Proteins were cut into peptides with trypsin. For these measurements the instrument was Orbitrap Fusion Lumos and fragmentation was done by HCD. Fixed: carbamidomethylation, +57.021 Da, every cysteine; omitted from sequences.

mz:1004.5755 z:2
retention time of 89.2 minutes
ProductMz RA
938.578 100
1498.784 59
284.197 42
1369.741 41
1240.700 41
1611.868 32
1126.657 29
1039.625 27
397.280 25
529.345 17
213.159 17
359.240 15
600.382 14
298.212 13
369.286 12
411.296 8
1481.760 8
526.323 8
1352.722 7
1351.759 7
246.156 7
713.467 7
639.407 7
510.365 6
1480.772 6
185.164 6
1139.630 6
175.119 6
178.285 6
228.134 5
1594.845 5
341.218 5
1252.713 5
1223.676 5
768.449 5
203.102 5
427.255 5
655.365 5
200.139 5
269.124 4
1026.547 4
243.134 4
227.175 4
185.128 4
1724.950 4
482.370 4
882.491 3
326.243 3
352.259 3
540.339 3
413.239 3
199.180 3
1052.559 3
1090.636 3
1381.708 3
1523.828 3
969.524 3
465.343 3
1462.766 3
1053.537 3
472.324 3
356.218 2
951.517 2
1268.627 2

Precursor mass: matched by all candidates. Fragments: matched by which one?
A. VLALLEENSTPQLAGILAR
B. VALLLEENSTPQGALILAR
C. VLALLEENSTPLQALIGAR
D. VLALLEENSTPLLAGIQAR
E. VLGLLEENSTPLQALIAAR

(A)
The matched b and y ions number 23 for A, 21 for B, 20 for C, 18 for D and 3 for E.

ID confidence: almost certain
Identified fragments: y1 175.12, y2 246.16, y3 359.24, y4 472.32, y5 529.35, y6 600.38, y7 713.47, y9 938.58, y10 1039.63, y11 1126.66, y12 1240.70, y13 1369.74, y14 1498.78, y15 1611.87, y16 1724.95, b2 213.16, b3 284.20, b4 397.28, b5 510.37, b6 639.41, b7 768.45, b8 882.49, b9 969.52, y12-NH3 1223.68, y13-NH3 1352.72, y14-H2O 1480.77, y14-NH3 1481.76, y15-NH3 1594.85, b9-H2O 951.52, b10-H2O 1052.56, b10-NH3 1053.54, b14-NH3 1462.77, a2 185.16, a4 369.29, a5 482.37, internal LA 185.13, internal LL-CO 199.18, internal LL 227.18, internal LE 243.13, internal LAL 298.21, internal LLE 356.22, internal LALL 411.30, internal ALLE 427.26